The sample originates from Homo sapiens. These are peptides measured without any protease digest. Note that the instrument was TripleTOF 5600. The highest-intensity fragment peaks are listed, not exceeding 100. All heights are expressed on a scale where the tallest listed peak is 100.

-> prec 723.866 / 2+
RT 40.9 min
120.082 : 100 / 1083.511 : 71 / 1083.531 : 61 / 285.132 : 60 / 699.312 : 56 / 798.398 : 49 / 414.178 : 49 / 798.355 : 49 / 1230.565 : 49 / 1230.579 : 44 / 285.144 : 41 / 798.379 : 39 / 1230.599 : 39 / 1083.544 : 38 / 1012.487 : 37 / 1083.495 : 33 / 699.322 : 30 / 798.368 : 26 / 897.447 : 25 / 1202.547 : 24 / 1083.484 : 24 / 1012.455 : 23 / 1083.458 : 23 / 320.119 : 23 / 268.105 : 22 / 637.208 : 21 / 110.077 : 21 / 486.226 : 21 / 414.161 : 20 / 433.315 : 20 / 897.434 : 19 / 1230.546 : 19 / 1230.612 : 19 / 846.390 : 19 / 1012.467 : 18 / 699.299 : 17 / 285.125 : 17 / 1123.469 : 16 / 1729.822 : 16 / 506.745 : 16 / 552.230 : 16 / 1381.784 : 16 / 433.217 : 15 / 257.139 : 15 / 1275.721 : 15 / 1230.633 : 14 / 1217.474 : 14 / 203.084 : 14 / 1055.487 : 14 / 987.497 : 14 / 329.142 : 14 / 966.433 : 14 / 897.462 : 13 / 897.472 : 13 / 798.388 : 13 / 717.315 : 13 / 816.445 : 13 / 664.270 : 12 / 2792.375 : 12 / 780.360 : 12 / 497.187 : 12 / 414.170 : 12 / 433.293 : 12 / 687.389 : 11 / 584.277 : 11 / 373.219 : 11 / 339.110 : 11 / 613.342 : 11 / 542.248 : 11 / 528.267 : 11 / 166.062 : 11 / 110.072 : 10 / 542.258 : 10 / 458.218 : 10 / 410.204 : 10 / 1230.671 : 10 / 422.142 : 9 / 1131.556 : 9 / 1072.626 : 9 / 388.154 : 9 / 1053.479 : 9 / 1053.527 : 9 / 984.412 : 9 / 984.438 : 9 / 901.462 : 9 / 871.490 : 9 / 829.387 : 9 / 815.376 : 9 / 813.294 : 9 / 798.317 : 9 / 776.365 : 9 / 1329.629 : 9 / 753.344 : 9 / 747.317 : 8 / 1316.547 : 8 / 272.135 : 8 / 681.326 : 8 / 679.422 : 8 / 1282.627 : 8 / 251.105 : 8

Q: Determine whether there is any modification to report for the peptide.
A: No.

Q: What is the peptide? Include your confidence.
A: FHELGDVVDAFVV [99%]

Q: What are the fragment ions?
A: immonium H (110.072), immonium F (120.082), a2 (257.139), b2 (285.132), b3 (414.178), b9²⁺ (506.745), b10²⁺ (542.258), b5 (584.277), b6 (699.312), b7-H2O (780.360), b7 (798.379), b8 (897.447), b9 (1012.467), b10 (1083.511), b11 (1230.579), b12 (1329.629)